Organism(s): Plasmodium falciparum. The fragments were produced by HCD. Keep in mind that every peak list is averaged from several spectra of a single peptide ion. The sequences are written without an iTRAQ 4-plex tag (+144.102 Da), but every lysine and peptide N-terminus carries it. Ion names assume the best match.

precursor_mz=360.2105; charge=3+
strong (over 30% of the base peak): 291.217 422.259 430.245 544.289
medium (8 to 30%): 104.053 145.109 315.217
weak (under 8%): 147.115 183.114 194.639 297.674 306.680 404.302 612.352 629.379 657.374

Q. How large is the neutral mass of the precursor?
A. 1077.610 Da; that is (m/z − 1.00728) times 3.

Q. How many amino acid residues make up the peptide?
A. 7 residues in total.

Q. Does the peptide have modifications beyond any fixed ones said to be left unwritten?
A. No modification to report.

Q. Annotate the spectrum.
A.
291.217: y1 +K
422.259: y2 +M
315.217: b2 +GI
430.245: b3 +D
544.289: b4 +N
657.374: b5 +L
629.379: a5
104.053: Imm-M
145.109: intact tag

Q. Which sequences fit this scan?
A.
1. GIDNLMK 99%

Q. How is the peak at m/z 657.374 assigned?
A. Identity of m/z 657.374: b5 - the first 5 residues (GIDNL), charge 1+.